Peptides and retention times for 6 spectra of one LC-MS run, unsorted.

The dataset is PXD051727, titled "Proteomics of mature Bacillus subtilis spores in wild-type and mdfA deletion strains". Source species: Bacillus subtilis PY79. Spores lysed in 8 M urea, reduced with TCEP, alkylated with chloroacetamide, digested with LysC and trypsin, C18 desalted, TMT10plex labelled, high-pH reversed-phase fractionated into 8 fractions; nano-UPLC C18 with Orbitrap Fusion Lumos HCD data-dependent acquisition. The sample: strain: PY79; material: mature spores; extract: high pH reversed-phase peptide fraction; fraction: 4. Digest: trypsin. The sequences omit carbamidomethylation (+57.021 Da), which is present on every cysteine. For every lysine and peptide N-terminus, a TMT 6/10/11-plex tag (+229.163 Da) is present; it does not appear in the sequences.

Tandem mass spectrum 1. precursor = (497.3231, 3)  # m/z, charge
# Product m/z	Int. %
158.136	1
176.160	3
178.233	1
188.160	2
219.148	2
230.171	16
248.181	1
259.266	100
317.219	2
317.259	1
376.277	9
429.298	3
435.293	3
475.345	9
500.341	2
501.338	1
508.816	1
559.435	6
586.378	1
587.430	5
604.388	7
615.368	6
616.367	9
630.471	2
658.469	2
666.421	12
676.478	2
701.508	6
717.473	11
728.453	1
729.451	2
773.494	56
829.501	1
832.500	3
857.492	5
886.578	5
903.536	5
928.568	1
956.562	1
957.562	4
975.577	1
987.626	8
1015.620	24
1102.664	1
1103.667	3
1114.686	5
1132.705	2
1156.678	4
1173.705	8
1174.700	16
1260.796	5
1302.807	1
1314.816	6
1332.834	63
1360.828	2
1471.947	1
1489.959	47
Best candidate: KADIEVK (confidence 99%)
Fragment annotation:
230.171  whole tag
376.277  y1
475.345  y2
559.435  a1
586.378  y3-H2O
587.430  b1
604.388  y3
630.471  a2
658.469  b2
717.473  y4
773.494  b3
832.500  y5
886.578  b4
903.536  y6
987.626  a5
1015.620  b5
1114.686  b6
1489.959  precursor
RT (min): 37.5

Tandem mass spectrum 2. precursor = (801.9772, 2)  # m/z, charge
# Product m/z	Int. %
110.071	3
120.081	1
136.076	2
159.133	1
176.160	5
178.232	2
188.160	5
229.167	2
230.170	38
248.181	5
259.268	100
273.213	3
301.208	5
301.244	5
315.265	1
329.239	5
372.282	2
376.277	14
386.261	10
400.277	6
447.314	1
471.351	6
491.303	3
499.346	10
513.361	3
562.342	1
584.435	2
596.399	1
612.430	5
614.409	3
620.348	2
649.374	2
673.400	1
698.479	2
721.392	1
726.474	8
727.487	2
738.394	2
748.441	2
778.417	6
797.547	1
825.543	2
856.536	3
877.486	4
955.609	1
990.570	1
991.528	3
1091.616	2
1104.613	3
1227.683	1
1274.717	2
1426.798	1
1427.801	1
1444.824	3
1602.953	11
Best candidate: VGLLNVGTEDK (confidence 99%)
Fragment annotation:
230.170  whole tag
301.244  a1
329.239  b1
376.277  y1
386.261  b2
471.351  a3
491.303  y2
499.346  b3
584.435  a4
612.430  b4
620.348  y3
698.479  a5
721.392  y4
726.474  b5
778.417  y5
797.547  a6
825.543  b6
877.486  y6
991.528  y7
1104.613  y8
1227.683  b10
1274.717  y10
1602.953  precursor
RT (min): 61.9

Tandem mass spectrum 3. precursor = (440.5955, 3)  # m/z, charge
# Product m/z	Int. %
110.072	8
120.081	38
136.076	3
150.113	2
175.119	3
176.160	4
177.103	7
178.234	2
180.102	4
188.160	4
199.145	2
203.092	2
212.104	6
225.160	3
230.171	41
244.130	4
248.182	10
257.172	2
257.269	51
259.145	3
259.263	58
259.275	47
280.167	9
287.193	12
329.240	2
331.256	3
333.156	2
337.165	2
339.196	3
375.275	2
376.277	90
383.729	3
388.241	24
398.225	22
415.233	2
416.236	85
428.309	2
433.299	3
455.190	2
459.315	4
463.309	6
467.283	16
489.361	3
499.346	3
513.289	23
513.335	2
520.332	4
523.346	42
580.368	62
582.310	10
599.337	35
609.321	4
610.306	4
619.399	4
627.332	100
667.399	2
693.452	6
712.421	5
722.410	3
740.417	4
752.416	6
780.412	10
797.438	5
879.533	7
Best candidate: GEPNLGFK (confidence 99%)
Fragment annotation:
120.081  imm F
212.104  internal-PN
230.171  whole tag
287.193  b1
376.277  y1
388.241  a2
398.225  b2-H2O
416.236  b2
513.289  b3
523.346  y2
580.368  y3
599.337  a4
609.321  b4-H2O
610.306  b4-NH3
627.332  b4
693.452  y4
712.421  a5
722.410  b5-H2O
740.417  b5
780.412  b6-NH3
797.438  b6
RT (min): 49.7

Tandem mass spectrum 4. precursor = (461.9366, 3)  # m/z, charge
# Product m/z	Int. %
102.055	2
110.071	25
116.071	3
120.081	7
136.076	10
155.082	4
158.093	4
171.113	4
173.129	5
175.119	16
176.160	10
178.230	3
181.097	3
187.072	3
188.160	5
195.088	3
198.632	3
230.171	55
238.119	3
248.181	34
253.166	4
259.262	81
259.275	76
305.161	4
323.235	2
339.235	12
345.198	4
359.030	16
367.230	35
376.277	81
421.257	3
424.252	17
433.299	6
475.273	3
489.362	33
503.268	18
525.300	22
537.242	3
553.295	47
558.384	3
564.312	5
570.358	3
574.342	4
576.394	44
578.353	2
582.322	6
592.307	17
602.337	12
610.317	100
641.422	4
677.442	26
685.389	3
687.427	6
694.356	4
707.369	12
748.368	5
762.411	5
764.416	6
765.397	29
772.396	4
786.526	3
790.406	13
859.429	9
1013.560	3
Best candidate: HGEGPTSLK (confidence 99%)
Fragment annotation:
102.055  imm E
110.071  imm H
155.082  internal-GP
187.072  internal-GE
230.171  whole tag
339.235  a1
367.230  b1
376.277  y1
424.252  b2
489.362  y2
525.300  a3
553.295  b3
558.384  y3-H2O
576.394  y3
582.322  a4
592.307  b4-H2O
610.317  b4
677.442  y4
707.369  b5
790.406  b6-H2O
RT (min): 25.6

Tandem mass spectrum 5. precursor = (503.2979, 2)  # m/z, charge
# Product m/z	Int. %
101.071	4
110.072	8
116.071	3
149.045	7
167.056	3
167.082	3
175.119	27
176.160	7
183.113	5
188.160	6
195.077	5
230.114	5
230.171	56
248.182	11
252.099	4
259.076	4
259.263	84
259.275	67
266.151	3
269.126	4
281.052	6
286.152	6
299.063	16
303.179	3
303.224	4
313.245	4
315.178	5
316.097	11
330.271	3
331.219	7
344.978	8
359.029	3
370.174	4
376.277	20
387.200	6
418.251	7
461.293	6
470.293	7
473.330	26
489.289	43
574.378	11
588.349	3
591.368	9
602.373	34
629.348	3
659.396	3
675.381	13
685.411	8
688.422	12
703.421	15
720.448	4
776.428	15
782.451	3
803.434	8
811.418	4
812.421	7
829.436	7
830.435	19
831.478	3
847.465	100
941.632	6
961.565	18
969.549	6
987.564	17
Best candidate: TSAITQR (confidence 99%)
Fragment annotation:
101.071  imm Q
175.119  y1
230.171  whole tag
286.152  y2-NH3
303.179  y2
303.224  a1
331.219  b1
387.200  y3-NH3
418.251  b2
461.293  a3
489.289  b3
574.378  a4
588.349  y5
602.373  b4
675.381  y6
685.411  b5-H2O
703.421  b5
831.478  b6
RT (min): 18.4

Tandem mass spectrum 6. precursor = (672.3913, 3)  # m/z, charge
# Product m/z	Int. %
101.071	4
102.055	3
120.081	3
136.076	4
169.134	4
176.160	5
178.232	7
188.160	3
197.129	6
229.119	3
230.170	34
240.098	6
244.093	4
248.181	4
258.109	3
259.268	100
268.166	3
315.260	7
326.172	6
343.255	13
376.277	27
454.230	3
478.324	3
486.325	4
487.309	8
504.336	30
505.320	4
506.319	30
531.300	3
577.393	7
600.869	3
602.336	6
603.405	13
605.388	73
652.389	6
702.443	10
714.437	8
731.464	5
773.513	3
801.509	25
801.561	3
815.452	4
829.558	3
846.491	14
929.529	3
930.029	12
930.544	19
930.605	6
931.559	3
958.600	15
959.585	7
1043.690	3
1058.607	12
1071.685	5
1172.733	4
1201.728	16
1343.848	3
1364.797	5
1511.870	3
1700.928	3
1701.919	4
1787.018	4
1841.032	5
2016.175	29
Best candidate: IKEELEYFEK (confidence 99%)
Fragment annotation:
102.055  imm E
120.081  imm F
136.076  imm Y
230.170  whole tag
315.260  a1
343.255  b1
376.277  y1
487.309  y2-H2O
505.320  y2
600.869  b6++
652.389  y3
801.561  a3
815.452  y4
829.558  b3
930.605  a4
958.600  b4
1043.690  a5
1071.685  b5
RT (min): 74.1